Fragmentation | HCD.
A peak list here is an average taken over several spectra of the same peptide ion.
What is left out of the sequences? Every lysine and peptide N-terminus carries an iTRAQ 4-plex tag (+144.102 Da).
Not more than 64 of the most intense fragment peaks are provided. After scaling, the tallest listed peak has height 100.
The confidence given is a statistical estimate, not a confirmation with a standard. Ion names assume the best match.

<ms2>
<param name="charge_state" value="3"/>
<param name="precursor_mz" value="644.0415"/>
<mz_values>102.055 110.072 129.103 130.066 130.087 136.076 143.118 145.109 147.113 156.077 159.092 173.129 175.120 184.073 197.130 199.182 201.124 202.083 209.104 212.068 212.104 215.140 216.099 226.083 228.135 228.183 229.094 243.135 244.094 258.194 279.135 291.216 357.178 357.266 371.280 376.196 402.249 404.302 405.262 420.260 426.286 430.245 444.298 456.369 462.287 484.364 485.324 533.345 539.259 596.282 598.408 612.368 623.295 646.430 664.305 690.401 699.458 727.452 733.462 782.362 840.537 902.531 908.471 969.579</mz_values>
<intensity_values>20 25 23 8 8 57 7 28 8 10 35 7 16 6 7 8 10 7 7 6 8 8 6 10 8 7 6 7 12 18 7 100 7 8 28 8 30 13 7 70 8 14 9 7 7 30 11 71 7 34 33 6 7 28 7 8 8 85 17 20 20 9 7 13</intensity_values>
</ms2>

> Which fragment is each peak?
102.06 imm. E, 145.11 cleaved tag, 173.13 internal-SL-CO, 184.07 internal-NS-H2O, 201.12 internal-SL, 202.08 internal-NS, 215.14 internal-EI-CO, 216.10 internal-NE-CO, 226.08 internal-NE-H2O, 228.14 internal-IN, 229.09 internal-NN, 243.14 internal-EI, 244.09 internal-NE, 258.19 b1, 291.22 y1, 357.18 internal-INE, 371.28 b2, 402.25 y2-H2O, 420.26 y2, 456.37 a3, 484.36 b3, 533.35 y3, 598.41 b4, 646.43 y4, 699.46 a5, 727.45 b5, 733.46 y5, 840.54 b6, 969.58 b7

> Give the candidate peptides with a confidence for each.
LLINEIENNSLIEK
Reliability: 0.99